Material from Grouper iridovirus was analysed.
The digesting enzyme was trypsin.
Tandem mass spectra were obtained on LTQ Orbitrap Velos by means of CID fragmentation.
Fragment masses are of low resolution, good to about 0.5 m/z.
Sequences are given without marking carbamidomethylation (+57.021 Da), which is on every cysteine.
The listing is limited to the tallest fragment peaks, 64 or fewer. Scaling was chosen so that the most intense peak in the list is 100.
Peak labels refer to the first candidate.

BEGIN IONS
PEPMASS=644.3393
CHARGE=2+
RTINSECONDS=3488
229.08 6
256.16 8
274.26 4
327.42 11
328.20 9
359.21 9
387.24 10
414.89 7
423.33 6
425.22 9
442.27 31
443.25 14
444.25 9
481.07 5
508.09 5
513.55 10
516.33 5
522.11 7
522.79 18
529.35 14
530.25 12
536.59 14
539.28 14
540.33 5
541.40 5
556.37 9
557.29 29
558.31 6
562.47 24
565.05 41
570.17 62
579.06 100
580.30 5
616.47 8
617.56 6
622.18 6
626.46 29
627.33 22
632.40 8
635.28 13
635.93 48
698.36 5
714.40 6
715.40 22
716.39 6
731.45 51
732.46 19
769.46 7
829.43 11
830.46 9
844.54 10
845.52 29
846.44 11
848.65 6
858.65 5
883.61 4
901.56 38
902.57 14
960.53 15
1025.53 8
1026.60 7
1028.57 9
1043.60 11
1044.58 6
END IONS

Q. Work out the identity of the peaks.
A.
mz,ion
579.06,b10^2+
731.45,y6-NH3
845.52,y7
732.46,y6-NH3 M+1
960.53,y8
635.28,p-H2O^2+
1043.60,b9
846.44,y7 M+1
425.22,b4-H2O
359.21,y3
1025.53,b9-H2O
769.46,b7
229.08,b2
1044.58,b9 M+1
423.33,y7^2+
481.07,y8^2+

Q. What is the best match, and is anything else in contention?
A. EVVDPTKCNLL (confidence 0.99)

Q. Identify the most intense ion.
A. m/z 579.06 corresponds to b10^2+, i.e. the first 10 residues (EVVDPTKCNL), charge 2+.

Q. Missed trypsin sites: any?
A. Yes, 1; the enzyme did not cut after K7.

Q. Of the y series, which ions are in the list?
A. y3, y7 and y8.